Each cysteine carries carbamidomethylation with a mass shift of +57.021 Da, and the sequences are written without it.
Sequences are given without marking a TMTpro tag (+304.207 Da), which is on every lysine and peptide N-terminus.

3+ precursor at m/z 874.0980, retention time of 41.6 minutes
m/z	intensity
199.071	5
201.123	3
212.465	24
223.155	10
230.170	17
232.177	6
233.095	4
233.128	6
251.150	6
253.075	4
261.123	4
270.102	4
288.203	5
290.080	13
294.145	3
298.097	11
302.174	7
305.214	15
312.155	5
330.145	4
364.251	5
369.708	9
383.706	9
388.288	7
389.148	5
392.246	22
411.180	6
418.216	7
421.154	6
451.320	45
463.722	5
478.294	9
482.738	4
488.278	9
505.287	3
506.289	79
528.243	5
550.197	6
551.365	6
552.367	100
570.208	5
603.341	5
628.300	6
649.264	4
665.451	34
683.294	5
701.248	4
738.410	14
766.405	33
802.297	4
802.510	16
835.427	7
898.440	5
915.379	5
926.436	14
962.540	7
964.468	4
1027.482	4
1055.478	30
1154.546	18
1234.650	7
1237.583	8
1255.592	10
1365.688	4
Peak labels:
* 451.320 = y1
* 552.367 = y2
* 665.451 = y3
* 802.510 = y4
* 962.540 = y5
* 1234.650 = y8
* 1365.688 = y9
* 392.246 = b1
* 506.289 = b2
* 603.341 = b3
* 766.405 = b4
* 926.436 = b5
* 1055.478 = b6
* 1154.546 = b7
* 1255.592 = b8
* 488.278 = b2-H2O
* 1237.583 = b8-H2O
* 364.251 = a1
* 478.294 = a2
* 738.410 = a4
* 898.440 = a5
* 1027.482 = a6
* 201.123 = int. VT
* 223.155 = int. HI-CO
* 233.095 = int. TM
* 233.128 = int. PY-CO
* 251.150 = int. HI
* 261.123 = int. PY
* 270.102 = int. CH-CO
* 290.080 = int. CE
* 298.097 = int. CH
* 389.148 = int. CEV
* 411.180 = int. CHI
* 421.154 = int. PYC
* 550.197 = int. PYCE
* 649.264 = int. PYCEV
* 305.214 = cleaved tag
Peptide call: SNPYCEVTMGSQCHITK
Match probability: 99%
Mods: only the fixed ones
Molecular formula: C98[13C]14H180N26[15N]4O35S3
Theoretical neutral mass: 2619.2741 Da
Mass error: -0.7 ppm
Bond coverage: 14 of 16
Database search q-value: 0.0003
Protein: Intersectin-1 (Itsn1, Q9WVE9)
Species: Rattus norvegicus
Observed mass: 2619.272 Da
Order taken from the database: G10-Q12

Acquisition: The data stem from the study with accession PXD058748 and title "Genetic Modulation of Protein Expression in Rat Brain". The sample is from Rattus norvegicus. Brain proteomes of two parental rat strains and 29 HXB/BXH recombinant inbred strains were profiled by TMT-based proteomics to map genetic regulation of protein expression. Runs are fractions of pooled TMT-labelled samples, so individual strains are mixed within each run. Experimental condition: material: whole brain. Digestion: trypsin. The peptide ions were fragmented by HCD; the mass spectrometer was Orbitrap Fusion.